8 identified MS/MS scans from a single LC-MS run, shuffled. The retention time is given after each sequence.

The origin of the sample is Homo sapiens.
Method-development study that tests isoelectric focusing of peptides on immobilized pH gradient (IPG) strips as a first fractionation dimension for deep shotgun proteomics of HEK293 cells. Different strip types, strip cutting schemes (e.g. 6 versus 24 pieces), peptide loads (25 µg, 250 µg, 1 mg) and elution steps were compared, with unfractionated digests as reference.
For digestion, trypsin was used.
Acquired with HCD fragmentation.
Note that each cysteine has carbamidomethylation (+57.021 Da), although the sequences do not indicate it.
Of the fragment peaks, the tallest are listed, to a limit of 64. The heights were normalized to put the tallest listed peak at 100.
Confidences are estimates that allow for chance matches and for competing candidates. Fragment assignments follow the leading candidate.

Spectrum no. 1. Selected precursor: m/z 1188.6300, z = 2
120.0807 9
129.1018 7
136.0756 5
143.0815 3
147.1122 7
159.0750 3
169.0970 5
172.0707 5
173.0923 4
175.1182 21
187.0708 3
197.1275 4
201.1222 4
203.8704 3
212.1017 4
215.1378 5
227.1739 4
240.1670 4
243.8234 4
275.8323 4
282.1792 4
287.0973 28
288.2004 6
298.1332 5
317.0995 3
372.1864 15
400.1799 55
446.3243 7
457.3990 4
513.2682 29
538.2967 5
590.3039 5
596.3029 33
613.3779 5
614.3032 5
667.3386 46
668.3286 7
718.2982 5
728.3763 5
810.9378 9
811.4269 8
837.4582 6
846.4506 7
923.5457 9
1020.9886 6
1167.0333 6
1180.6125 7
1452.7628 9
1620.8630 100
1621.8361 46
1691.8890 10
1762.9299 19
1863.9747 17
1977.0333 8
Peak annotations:
ion	m/z
y1 +R	175.1182
y2 +I	288.2004
y8	923.5457
y13	1452.7628
y15 +PA	1620.8630
y15^2	810.9378
y16 +A	1691.8890
y16^2	846.4506
y17 +A	1762.9299
y18 +T	1863.9747
y19 +L	1977.0333
b1 +[Carbamyl]-Q	172.0707
b2 +D	287.0973
b3 +L	400.1799
b4 +L	513.2682
b5 +T	614.3032
y16-H2O^2	837.4582
b5-H2O	596.3029
b6-H2O	667.3386
b6-NH3	668.3286
a3	372.1864
internal AA	143.0815
internal AS	159.0750
internal AP	169.0970
internal TA	173.0923
internal EG	187.0708
internal LT-H2O	197.1275
internal LT	215.1378
internal LL	227.1739
Top candidate: [Carbamyl]-QDLLTAAPASEIAEGLNLHTIR, confident
RT: 137.4 min

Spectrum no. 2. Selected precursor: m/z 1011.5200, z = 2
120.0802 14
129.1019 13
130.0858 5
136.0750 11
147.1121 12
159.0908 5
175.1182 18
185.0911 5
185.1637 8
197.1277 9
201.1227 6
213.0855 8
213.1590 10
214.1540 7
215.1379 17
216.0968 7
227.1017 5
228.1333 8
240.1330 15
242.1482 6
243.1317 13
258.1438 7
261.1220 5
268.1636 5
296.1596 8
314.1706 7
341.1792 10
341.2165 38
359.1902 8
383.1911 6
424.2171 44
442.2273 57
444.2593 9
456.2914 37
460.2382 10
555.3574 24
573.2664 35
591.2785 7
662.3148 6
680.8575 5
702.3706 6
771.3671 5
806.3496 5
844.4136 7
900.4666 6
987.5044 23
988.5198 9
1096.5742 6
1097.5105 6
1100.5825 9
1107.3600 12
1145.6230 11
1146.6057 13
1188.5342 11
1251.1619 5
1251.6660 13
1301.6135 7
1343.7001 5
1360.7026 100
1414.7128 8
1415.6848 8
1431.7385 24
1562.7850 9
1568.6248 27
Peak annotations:
ion	m/z
y1 +R	175.1182
y4 +PLA	456.2914
y5 +V	555.3574
y8 +TED	900.4666
y9 +S	987.5044
y10 +L	1100.5825
y12 +PY	1360.7026
y12^2	680.8575
y13 +A	1431.7385
y14 +M	1562.7850
b2 +[Carbamyl]-TL	258.1438
b3 +T	359.1902
b4 +T	460.2382
b5 +M	591.2785
b6 +A	662.3148
y13-NH3	1414.7128
b2-H2O	240.1330
b3-H2O	341.1792
b4-H2O	442.2273
b5-H2O	573.2664
internal VP	197.1277
internal LS	201.1227
internal LT	215.1379
internal PY	261.1220
imm(Y)	136.0750
Top candidate: [Carbamyl]-TLTTMAPYLSTEDVPLAR, probable
RT: 139.0 min

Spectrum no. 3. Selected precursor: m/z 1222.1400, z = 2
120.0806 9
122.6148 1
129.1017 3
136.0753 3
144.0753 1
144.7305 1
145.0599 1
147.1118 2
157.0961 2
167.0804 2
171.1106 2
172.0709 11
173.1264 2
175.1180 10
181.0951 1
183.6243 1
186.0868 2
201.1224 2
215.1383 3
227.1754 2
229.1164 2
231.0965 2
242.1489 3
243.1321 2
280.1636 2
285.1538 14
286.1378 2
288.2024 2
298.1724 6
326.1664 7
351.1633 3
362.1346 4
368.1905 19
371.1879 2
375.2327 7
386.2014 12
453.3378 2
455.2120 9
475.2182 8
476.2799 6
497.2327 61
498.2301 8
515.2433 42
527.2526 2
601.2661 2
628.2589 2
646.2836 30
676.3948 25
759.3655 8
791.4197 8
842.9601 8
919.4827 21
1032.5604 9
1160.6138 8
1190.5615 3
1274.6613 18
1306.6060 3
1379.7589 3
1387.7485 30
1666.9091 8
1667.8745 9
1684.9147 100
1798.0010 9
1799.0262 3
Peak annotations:
ion	m/z
y1 +R	175.1180
y2 +L	288.2024
y3 +S	375.2327
y4 +T	476.2799
y6 +SL	676.3948
y7 +D	791.4197
y9 +GA	919.4827
y10 +L	1032.5604
y11 +Q	1160.6138
y12 +N	1274.6613
y13 +L	1387.7485
y16 +PSI	1684.9147
y16^2	842.9601
y17 +L	1798.0010
b1 +[Carbamyl]-Q	172.0709
b2 +L	285.1538
b3 +T	386.2014
b4 +E	515.2433
b5 +M	646.2836
b6 +L	759.3655
y16-H2O	1666.9091
y16-NH3	1667.8745
b3-H2O	368.1905
b4-H2O	497.2327
a1	144.0753
internal LG	171.1106
internal SI-CO	173.1264
internal SI	201.1224
internal LT	215.1383
internal IL	227.1754
internal TE	231.0965
internal QL	242.1489
internal LPS-H2O	280.1636
internal LPS	298.1724
internal TEM	362.1346
internal LTEM	475.2182
Top candidate: [Carbamyl]-QLTEMLPSILNQLGADSLTSLR, confident
RT: 203.4 min

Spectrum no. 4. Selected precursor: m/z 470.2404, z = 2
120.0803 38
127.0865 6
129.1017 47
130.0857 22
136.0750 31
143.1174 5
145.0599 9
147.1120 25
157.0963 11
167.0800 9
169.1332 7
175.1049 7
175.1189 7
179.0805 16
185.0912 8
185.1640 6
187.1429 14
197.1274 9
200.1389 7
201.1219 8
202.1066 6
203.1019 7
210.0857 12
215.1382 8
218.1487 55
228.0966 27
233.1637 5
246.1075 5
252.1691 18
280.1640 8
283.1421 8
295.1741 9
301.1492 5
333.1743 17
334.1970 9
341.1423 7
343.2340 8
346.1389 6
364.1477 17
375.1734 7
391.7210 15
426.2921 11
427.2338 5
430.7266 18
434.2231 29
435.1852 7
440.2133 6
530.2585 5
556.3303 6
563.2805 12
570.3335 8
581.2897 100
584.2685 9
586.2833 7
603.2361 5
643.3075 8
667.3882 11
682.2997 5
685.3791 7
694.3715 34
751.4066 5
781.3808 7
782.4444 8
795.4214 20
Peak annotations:
ion	m/z
y1 +K	147.1120
y2 +A	218.1487
y3 +D	333.1743
y4 +T	434.2231
y5 +F	581.2897
y6 +I	694.3715
y7 +T	795.4214
b1 +[Carbamyl]-T	145.0599
b2 +T	246.1075
y1-H2O	129.1017
y1-NH3	130.0857
y2-H2O	200.1389
y2-NH3	201.1219
y5-H2O	563.2805
b2-H2O	228.0966
internal TI-CO	187.1429
internal TI-H2O	197.1274
internal TI	215.1382
internal FTD-H2O	346.1389
internal FTD	364.1477
internal FTDA	435.1852
imm(F)	120.0803
Top candidate: [Carbamyl]-TTIFTDAK, confident
RT: 47.7 min

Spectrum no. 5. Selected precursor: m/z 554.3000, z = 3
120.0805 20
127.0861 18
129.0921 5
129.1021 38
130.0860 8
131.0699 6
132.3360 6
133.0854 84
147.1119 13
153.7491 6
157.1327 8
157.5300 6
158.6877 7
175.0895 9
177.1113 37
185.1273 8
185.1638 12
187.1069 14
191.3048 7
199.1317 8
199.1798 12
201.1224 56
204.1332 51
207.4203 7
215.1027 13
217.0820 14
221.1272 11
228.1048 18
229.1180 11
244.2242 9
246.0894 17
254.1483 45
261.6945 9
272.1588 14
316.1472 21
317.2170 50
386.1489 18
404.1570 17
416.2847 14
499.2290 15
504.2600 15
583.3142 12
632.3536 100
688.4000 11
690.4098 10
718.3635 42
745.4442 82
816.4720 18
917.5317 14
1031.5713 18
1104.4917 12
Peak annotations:
ion	m/z
y1 +K	147.1119
y2 +G	204.1332
y3 +I	317.2170
y4 +V	416.2847
y6 +SE	632.3536
y7 +I	745.4442
y8 +A	816.4720
y9 +T	917.5317
y10 +N	1031.5713
b2 +[Carbamyl]-AM	246.0894
b4 +GT	404.1570
y1-H2O	129.1021
y1-NH3	130.0860
y2-NH3	187.1069
b4-H2O	386.1489
b5-H2O	499.2290
internal AI-CO	157.1327
internal AI	185.1273
internal IS	201.1224
internal SE	217.0820
internal EV	229.1180
internal GTL-H2O	254.1483
internal GTL	272.1588
internal SEV	316.1472
Top candidate: [Carbamyl]-AMGTLLNTAISEVIGK, confident
RT: 198.9 min

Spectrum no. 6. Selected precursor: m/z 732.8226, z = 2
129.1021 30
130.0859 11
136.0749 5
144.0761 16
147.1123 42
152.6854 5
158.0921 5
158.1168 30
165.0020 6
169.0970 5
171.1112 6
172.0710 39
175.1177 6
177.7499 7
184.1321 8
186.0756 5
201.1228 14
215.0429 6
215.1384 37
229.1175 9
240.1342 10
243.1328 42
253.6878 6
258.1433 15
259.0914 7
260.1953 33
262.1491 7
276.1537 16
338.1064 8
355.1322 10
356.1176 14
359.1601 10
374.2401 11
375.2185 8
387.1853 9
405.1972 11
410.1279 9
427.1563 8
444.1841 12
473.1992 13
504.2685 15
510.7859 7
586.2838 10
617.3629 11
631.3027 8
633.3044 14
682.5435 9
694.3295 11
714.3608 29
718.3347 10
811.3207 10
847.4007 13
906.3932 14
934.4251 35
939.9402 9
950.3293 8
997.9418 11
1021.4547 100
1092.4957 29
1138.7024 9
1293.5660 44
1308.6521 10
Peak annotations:
ion	m/z
y1 +K	147.1123
y2 +E	276.1537
y3 +E	405.1972
y4 +V	504.2685
y5 +E	633.3044
y7 +DV	847.4007
y8 +S	934.4251
y9 +S	1021.4547
y10 +A	1092.4957
y12 +SN	1293.5660
b1 +[Carbamyl]-Q	172.0710
b4 +SNA	444.1841
y1-H2O	129.1021
y1-NH3	130.0859
y2-H2O	258.1433
y3-H2O	387.1853
y6-H2O	714.3608
b3-H2O	355.1322
b3-NH3	356.1176
b4-NH3	427.1563
a1	144.0761
internal VE-CO	201.1228
internal VE	229.1175
internal EE	259.0914
Top candidate: [Carbamyl]-QSNASSDVEVEEK, confident
RT: 12.1 min

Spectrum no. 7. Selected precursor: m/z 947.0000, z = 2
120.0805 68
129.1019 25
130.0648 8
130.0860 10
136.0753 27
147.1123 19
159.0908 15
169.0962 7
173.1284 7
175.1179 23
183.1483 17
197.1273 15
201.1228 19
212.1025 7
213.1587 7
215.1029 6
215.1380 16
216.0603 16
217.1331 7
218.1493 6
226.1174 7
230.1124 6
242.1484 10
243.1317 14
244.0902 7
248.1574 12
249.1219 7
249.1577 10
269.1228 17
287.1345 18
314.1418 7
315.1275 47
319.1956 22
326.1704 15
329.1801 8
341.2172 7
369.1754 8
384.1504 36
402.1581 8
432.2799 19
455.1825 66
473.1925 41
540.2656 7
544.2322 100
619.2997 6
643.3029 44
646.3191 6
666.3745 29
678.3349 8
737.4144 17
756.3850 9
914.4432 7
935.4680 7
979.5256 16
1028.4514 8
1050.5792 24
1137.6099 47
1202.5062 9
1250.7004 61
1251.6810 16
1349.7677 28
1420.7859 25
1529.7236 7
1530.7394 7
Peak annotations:
ion	m/z
y1 +K	147.1123
y2 +T	248.1574
y3 +A	319.1956
y4 +L	432.2799
y6 +SF	666.3745
y7 +A	737.4144
y9 +EL	979.5256
y10 +A	1050.5792
y11 +S	1137.6099
y12 +I	1250.7004
y13 +V	1349.7677
y14 +A	1420.7859
b2 +[Carbamyl]-DG	216.0603
b3 +V	315.1275
b4 +S	402.1581
b5 +A	473.1925
b6 +A	544.2322
b7 +V	643.3029
b8 +I	756.3850
b10 +SA	914.4432
y1-H2O	129.1019
y1-NH3	130.0860
b4-H2O	384.1504
b5-H2O	455.1825
a3	287.1345
internal IS-CO	173.1284
internal IS	201.1228
internal SAA-H2O	212.1025
internal VI	213.1587
internal EL-CO	215.1380
internal SAA	230.1124
internal AAV	242.1484
internal EL	243.1317
internal VSAA	329.1801
imm(F)	120.0805
Top candidate: [Carbamyl]-DGVSAAVISAELASFLATK, confident
RT: 195.1 min

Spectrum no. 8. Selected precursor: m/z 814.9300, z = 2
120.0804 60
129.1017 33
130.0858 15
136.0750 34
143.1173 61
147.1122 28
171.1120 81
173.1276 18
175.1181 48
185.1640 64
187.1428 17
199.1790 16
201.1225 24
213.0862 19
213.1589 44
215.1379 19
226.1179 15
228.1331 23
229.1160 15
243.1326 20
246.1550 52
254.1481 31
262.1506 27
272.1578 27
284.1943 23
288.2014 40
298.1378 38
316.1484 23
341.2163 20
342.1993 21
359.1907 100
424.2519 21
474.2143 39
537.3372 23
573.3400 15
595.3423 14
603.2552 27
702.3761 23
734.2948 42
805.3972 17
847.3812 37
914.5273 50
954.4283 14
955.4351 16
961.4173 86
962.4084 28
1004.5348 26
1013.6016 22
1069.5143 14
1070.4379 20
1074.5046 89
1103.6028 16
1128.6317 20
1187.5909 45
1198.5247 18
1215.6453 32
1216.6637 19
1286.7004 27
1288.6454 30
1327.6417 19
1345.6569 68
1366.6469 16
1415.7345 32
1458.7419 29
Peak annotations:
ion	m/z
y1 +K	147.1122
y3 +PD	359.1907
y4 +D	474.2143
y5 +E	603.2552
y6 +M	734.2948
y7 +L	847.3812
y8 +N	961.4173
y9 +L	1074.5046
y10 +L	1187.5909
y11 +T	1288.6454
y12 +G	1345.6569
y13 +L	1458.7419
b2 +AV	171.1120
b3 +L	284.1943
b4 +G	341.2163
y1-H2O	129.1017
y1-NH3	130.0858
y12-H2O	1327.6417
b5-H2O	424.2519
b6-H2O	537.3372
a2	143.1173
internal VL-CO	185.1640
internal TL-CO	187.1428
internal DP	213.0862
internal VL	213.1589
internal TL	215.1379
internal LN	228.1331
internal LGT-H2O	254.1481
internal LGT	272.1578
Top candidate: AVLGTLLNLMEDPDK, confident
RT: 141.7 min